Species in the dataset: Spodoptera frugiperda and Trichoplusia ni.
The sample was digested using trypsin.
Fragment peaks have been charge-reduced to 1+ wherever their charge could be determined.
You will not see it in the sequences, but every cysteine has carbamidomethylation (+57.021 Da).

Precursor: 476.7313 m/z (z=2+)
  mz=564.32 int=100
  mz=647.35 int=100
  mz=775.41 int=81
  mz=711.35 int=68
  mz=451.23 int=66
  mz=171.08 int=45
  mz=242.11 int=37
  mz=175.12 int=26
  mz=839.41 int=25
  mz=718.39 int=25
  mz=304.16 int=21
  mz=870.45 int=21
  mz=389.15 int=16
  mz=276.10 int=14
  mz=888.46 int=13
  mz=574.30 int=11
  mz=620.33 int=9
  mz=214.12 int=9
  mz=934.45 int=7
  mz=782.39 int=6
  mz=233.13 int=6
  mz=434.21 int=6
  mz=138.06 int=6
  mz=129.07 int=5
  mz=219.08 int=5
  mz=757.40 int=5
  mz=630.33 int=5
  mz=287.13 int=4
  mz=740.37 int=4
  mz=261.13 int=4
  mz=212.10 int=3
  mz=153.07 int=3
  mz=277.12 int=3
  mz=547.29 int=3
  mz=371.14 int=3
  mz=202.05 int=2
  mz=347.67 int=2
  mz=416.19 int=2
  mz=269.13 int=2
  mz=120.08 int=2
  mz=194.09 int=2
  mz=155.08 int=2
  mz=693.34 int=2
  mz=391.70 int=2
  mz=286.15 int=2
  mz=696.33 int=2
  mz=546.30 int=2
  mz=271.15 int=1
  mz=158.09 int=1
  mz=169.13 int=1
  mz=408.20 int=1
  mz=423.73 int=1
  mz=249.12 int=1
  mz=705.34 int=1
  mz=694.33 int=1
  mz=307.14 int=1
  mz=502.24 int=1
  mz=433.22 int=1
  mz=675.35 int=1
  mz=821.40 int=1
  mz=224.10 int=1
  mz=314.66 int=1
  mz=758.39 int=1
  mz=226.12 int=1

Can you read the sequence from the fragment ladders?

The neutral mass calculated from the precursor m/z 476.7313 and charge 2+ is 951.448 Da.

Beginning at water plus a proton (19.018), read the y ions from the C-terminus:
y1 175.12: +156.10 = R
y2 304.16: +129.04 = E
y3 451.23: +147.07 = F
y4 564.32: +113.09 = L/I
y5 711.35: +147.03 = M(+15.99)
y6 782.39: +71.04 = A
y7 839.41: +57.02 = G
The last y ion falls 113.05 short of MH+, which corresponds to A with the terminal +42.01

b fragments, read from the N-terminus, starting with one proton (1.007):
b? 171.08: +170.07 = an unread stretch
b? 242.11: +71.03 = A
b? 389.15: +147.04 = M(+15.99)
b? 502.24: +113.09 = L/I
The last b ion falls 432.20 short of MH+ minus water, which corresponds to an unread stretch

The match is the peptide [Acetyl]-AGAM[Oxidation]LFER. Its calculated mass is 951.448 Da. Note that the steps do not separate L from I.

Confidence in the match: firm
Peak annotations: y(1) = 175.12, y(2) = 304.16, y(3) = 451.23, y(4) = 564.32, y(5) = 711.35, y(6) = 782.39, y(6)++ = 391.70, y(7) = 839.41, b(2) = 171.08, b(3) = 242.11, b(4) = 389.15, b(5) = 502.24, y(1)-NH3 = 158.09, y(2)-H2O = 286.15, y(2)-NH3 = 287.13, y(3)-H2O = 433.22, y(3)-NH3 = 434.21, y(4)-H2O = 546.30, y(4)-NH3 = 547.29, y(5)-CH4SO = 647.35, y(5)-H2O = 693.34, y(5)-NH3 = 694.33, y(5)-NH3++ = 347.67, y(6)-CH4SO = 718.39, y(7)-CH4SO = 775.41, y(7)-H2O = 821.40, b(2)-H2O = 153.07, b(3)-H2O = 224.10, b(4)-H2O = 371.14, a(3) = 214.12, internal GA = 129.07, internal AM[Oxidation] = 219.08, internal M[Oxidation]L-CO = 233.13, internal FE-CO = 249.12, internal M[Oxidation]L = 261.13, internal GAM[Oxidation] = 276.10, internal FE = 277.12, internal M[Oxidation]LF = 408.20, imm(F) = 120.08